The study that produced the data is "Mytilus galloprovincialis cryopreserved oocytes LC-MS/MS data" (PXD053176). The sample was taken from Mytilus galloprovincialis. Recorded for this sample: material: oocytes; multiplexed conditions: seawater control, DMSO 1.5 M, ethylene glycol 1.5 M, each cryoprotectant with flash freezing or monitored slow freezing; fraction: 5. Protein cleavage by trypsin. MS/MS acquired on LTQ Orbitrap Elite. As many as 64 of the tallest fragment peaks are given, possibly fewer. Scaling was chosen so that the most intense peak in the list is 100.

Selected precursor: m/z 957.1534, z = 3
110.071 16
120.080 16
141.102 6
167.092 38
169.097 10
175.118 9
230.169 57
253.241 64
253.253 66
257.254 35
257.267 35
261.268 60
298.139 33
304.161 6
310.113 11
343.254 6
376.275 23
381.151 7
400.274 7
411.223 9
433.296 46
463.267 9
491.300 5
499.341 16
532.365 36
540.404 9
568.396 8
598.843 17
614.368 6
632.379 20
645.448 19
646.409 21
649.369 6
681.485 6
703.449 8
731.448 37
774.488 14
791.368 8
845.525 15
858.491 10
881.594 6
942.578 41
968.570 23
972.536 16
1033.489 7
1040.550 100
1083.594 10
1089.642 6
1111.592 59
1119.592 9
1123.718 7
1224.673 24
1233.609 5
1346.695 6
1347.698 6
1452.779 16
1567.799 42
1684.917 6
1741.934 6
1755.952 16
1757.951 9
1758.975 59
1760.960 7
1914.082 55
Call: (+229.16)-IGVFPDNFVELMHTDEFGTDK(+229.16)
ID confidence: 0.90
Calculated mass: 2868.4410 Da
Precursor mass error: -0.9 ppm
Matched intensity: 16%
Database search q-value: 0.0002
Organism: Mytilus galloprovincialis
Peak annotations:
110.071 16 imm(H)
120.080 16 imm(F)
141.102 6 none
167.092 38 none
169.097 10 none
175.118 9 none
230.169 57 cleaved tag
253.241 64 none
253.253 66 none
257.254 35 none
257.267 35 none
261.268 60 none
298.139 33 none
304.161 6 none
310.113 11 none
343.254 6 b(1)
376.275 23 y(1)
381.151 7 none
400.274 7 b(2)
411.223 9 none
433.296 46 none
463.267 9 none
491.300 5 y(2)
499.341 16 b(3)
532.365 36 none
540.404 9 none
568.396 8 none
598.843 17 none
614.368 6 none
632.379 20 none
645.448 19 none
646.409 21 b(4)
649.369 6 y(4)
681.485 6 none
703.449 8 none
731.448 37 none
774.488 14 none
791.368 8 none
845.525 15 none
858.491 10 b(6)
881.594 6 none
942.578 41 none
968.570 23 none
972.536 16 b(7)
1033.489 7 none
1040.550 100 none
1083.594 10 none
1089.642 6 none
1111.592 59 none
1119.592 9 b(8)
1123.718 7 none
1224.673 24 none
1233.609 5 none
1346.695 6 none
1347.698 6 b(10)
1452.779 16 none
1567.799 42 none
1684.917 6 none
1741.934 6 none
1755.952 16 none
1757.951 9 none
1758.975 59 none
1760.960 7 none
1914.082 55 none